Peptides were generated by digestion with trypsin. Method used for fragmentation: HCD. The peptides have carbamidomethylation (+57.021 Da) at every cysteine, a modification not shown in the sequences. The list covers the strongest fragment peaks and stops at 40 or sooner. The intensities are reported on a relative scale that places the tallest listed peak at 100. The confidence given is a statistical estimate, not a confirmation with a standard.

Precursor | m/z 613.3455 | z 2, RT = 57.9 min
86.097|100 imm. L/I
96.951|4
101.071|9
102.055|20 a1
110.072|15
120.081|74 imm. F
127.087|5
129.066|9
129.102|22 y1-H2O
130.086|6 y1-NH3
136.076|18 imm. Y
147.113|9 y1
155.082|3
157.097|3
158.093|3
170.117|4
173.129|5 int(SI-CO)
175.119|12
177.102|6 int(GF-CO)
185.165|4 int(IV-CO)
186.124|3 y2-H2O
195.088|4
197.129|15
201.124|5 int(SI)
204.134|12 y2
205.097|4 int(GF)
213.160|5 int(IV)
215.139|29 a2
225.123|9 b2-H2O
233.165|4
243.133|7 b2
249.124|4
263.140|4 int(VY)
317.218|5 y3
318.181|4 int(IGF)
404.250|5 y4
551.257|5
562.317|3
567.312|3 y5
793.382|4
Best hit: EIGFIVYSIGK
Probability: 99%
Close rivals: n/a
Calculated monoisotopic mass: 1224.6754 Da
Precursor mass error: +0.8 ppm
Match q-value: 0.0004
Precursor neutral mass: 1224.676 Da
Residues whose order the peaks leave open: E1-I2, G3-V6